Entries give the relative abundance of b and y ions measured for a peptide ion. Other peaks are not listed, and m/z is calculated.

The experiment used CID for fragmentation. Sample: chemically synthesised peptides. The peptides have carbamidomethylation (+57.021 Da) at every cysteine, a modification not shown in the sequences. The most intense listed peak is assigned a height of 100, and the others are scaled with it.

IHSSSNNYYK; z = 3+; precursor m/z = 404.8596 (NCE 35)
- 903.396 / 1 = b8
- 875.389 / 1 = y7
- 788.357 / 1 = y6
- 740.332 / 10 = b7
- 701.325 / 10 = y5
- 626.289 / 18 = b6
- 587.282 / 77 = y4
- 550.244 / 1 = y9^2
- 533.733 / 24 = b9^2
- 512.246 / 24 = b5
- 481.714 / 3 = y8^2
- 473.239 / 100 = y3
- 452.201 / 31 = b8^2
- 438.198 / 15 = y7^2
- 425.214 / 6 = b4
- 370.670 / 43 = b7^2
- 351.166 / 24 = y5^2
- 338.182 / 3 = b3
- 313.648 / 63 = b6^2
- 310.176 / 67 = y2
- 294.145 / 30 = y4^2
- 256.627 / 17 = b5^2
- 251.150 / 8 = b2
- 237.123 / 5 = y3^2
- 213.111 / 2 = b4^2
- 147.113 / 10 = y1

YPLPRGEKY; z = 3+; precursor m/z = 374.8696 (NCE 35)
- 813.425 / 3 = b7
- 749.394 / 2 = y6
- 684.383 / 1 = b6
- 652.341 / 1 = y5
- 627.361 / 1 = b5
- 496.240 / 7 = y4
- 480.269 / 100 = y8^2
- 471.264 / 21 = b8^2
- 471.260 / 21 = b4
- 431.743 / 24 = y7^2
- 407.216 / 2 = b7^2
- 375.201 / 1 = y6^2
- 374.207 / 1 = b3
- 326.674 / 1 = y5^2
- 314.184 / 3 = b5^2
- 310.176 / 3 = y2
- 261.123 / 3 = b2
- 248.624 / 1 = y4^2
- 220.113 / 1 = y3^2
- 182.081 / 9 = y1

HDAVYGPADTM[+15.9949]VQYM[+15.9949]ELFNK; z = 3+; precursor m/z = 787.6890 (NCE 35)
- 1718.776 / 1 = y14
- 1711.709 / 1 = b15
- 1564.674 / 1 = b14
- 1550.687 / 1 = y12
- 1435.660 / 1 = y11
- 1401.610 / 7 = b13
- 1334.612 / 5 = y10
- 1273.552 / 12 = b12
- 1187.577 / 20 = y9
- 1174.483 / 14 = b11
- 1107.977 / 50 = b19^2
- 1088.508 / 37 = y8
- 1054.987 / 1 = y18^2
- 1050.956 / 82 = b18^2
- 1027.448 / 9 = b10
- 1019.468 / 6 = y17^2
- 977.422 / 100 = b17^2
- 969.934 / 14 = y16^2
- 960.450 / 55 = y7
- 926.400 / 13 = b9
- 920.879 / 31 = b16^2
- 888.403 / 19 = y15^2
- 859.892 / 15 = y14^2
- 856.358 / 26 = b15^2
- 811.373 / 20 = b8
- 811.365 / 20 = y13^2
- 797.386 / 14 = y6
- 775.847 / 38 = y12^2
- 740.336 / 1 = b7
- 718.333 / 14 = y11^2
- 701.309 / 22 = b13^2
- 667.810 / 6 = y10^2
- 650.351 / 22 = y5
- 643.283 / 21 = b6
- 637.280 / 35 = b12^2
- 594.292 / 20 = y9^2
- 587.745 / 25 = b11^2
- 586.262 / 24 = b5
- 544.758 / 13 = y8^2
- 521.308 / 19 = y4
- 514.228 / 8 = b10^2
- 480.728 / 4 = y7^2
- 423.199 / 17 = b4
- 408.224 / 45 = y3
- 406.190 / 2 = b8^2
- 399.197 / 1 = y6^2
- 370.672 / 3 = b7^2
- 324.130 / 3 = b3
- 261.158 / 16 = y4^2
- 261.156 / 16 = y2
- 253.093 / 5 = b2

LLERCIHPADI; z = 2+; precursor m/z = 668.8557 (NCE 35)
- 1223.620 / 1 = y10
- 1110.536 / 1 = y9
- 1090.583 / 1 = b9
- 981.493 / 1 = y8
- 922.493 / 100 = b7
- 825.392 / 1 = y7
- 785.434 / 13 = b6
- 672.350 / 1 = b5
- 612.314 / 26 = y10^2
- 603.308 / 84 = b10^2
- 552.278 / 7 = y5
- 545.795 / 27 = b9^2
- 512.319 / 2 = b4
- 510.276 / 8 = b8^2
- 491.250 / 2 = y8^2
- 461.750 / 16 = b7^2
- 415.219 / 43 = y4
- 413.200 / 1 = y7^2
- 393.221 / 1 = b6^2
- 356.218 / 1 = b3
- 333.184 / 1 = y6^2
- 318.166 / 1 = y3
- 247.129 / 2 = y2
- 227.175 / 1 = b2

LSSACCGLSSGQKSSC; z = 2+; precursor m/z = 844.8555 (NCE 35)
- 1575.620 / 1 = y15
- 1510.662 / 15 = b15
- 1488.588 / 4 = y14
- 1423.630 / 25 = b14
- 1401.556 / 5 = y13
- 1336.598 / 38 = b13
- 1330.518 / 29 = y12
- 1208.503 / 28 = b12
- 1170.488 / 44 = y11
- 1080.445 / 4 = b11
- 1023.423 / 9 = b10
- 1010.457 / 51 = y10
- 953.436 / 15 = y9
- 936.391 / 16 = b9
- 849.359 / 5 = b8
- 840.352 / 1 = y8
- 788.313 / 38 = y15^2
- 755.835 / 39 = b15^2
- 753.320 / 100 = y7
- 744.797 / 56 = y14^2
- 736.275 / 33 = b7
- 712.319 / 31 = b14^2
- 701.281 / 40 = y13^2
- 679.254 / 51 = b6
- 668.803 / 9 = b13^2
- 666.288 / 78 = y6
- 665.763 / 16 = y12^2
- 609.266 / 16 = y5
- 519.223 / 24 = b5
- 481.208 / 48 = y4
- 477.221 / 4 = y9^2
- 359.193 / 3 = b4
- 353.113 / 11 = y3
- 288.155 / 1 = b3
- 266.081 / 10 = y2

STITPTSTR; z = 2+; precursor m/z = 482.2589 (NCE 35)
- 876.479 / 1 = y8
- 789.399 / 3 = b8
- 775.431 / 37 = y7
- 688.351 / 2 = b7
- 662.347 / 70 = y6
- 601.319 / 2 = b6
- 561.299 / 100 = y5
- 500.271 / 2 = b5
- 464.246 / 40 = y4
- 438.743 / 8 = y8^2
- 403.219 / 51 = b4
- 388.219 / 22 = y7^2
- 363.199 / 4 = y3
- 331.677 / 5 = y6^2
- 302.171 / 6 = b3
- 281.153 / 14 = y5^2
- 276.167 / 3 = y2
- 189.087 / 13 = b2
- 175.119 / 6 = y1

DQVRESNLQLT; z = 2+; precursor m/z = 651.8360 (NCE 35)
- 1187.638 / 1 = y10
- 1183.607 / 1 = b10
- 1070.522 / 24 = b9
- 1059.579 / 1 = y9
- 960.511 / 2 = y8
- 942.464 / 17 = b8
- 829.380 / 8 = b7
- 804.410 / 1 = y7
- 715.337 / 2 = b6
- 675.367 / 1 = y6
- 628.305 / 2 = b5
- 594.323 / 3 = y10^2
- 592.307 / 100 = b10^2
- 588.335 / 1 = y5
- 535.765 / 27 = b9^2
- 530.293 / 1 = y9^2
- 499.262 / 3 = b4
- 480.759 / 2 = y8^2
- 474.292 / 3 = y4
- 471.736 / 3 = b8^2
- 415.194 / 1 = b7^2
- 361.208 / 4 = y3
- 358.172 / 1 = b6^2
- 343.161 / 4 = b3
- 244.093 / 2 = b2
- 233.150 / 5 = y2